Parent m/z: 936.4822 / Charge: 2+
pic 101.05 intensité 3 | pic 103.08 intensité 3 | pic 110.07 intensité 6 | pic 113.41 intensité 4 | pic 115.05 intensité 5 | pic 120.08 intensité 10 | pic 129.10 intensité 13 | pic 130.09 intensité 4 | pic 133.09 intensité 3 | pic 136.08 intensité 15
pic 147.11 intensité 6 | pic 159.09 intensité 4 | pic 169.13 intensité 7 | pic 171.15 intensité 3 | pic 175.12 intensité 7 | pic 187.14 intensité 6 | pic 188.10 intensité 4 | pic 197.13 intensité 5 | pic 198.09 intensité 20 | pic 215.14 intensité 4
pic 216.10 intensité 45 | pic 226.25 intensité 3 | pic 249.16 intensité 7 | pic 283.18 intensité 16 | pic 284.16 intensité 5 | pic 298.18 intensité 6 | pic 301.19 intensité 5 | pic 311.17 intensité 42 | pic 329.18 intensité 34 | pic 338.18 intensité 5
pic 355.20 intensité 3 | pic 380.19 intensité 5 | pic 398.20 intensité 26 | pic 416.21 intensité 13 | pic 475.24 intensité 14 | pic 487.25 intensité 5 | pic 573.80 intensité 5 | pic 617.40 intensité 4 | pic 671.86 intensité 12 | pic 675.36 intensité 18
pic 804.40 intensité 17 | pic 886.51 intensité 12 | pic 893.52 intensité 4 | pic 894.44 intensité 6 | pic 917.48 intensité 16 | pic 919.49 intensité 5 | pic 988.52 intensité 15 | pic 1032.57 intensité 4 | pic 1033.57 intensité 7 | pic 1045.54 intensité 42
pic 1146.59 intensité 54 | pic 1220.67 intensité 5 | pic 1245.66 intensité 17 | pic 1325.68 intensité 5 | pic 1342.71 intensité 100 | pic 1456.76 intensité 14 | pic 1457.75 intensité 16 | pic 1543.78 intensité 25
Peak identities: 175.12 (y1 +R), 338.18 (y2 +Y), 475.24 (y3 +H), 675.36 (y5 +TV), 804.40 (y6 +E), 917.48 (y7 +L), 988.52 (y8 +A), 1045.54 (y9 +G), 1146.59 (y10 +T), 573.80 (y10^2+), 1245.66 (y11 +V), 1342.71 (y12 +P), 671.86 (y12^2+), 1456.76 (y13 +N), 1543.78 (y14 +S), 115.05 (b1 +(+43.01)-A), 216.10 (b2 +T), 329.18 (b3 +I), 416.21 (b4 +S), 1325.68 (y12-NH3), 198.09 (b2-H2O), 311.17 (b3-H2O), 398.20 (b4-H2O), 188.10 (a2), 301.19 (a3), 169.13 (internal-PV-CO), 187.14 (internal-TI-CO), 197.13 (internal-PV), 215.14 (internal-TI), 298.18 (internal-PVT), 355.20 (internal-PVTG), 110.07 (immonium H), 136.08 (immonium Y), 1457.75 (y13 isotope)
Assignment: (+43.01)-ATISNPVTGALETVHYR
Probability: 85%
Elemental formula: C81H130N24O27
Mass error: -2.1 ppm
Matched intensity: 82%
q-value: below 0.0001
From protein: Prolyl 4-hydroxylase subunit alpha-1 (P4ha1, Q60715)
Residues: 363-379
Neutral mass: 1870.950 Da
Order not fixed by the main ion series: T13-V14

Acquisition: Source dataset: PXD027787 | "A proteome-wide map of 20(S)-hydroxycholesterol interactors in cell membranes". The sample was taken from Mus musculus. Recorded for this sample: strain: NIH3T3; material: cell lysate; extract: biotinylated 20(S)-hydroxycholesterol probe pulldown. Enzyme used for proteolysis: trypsin. The data were collected using HCD fragmentation.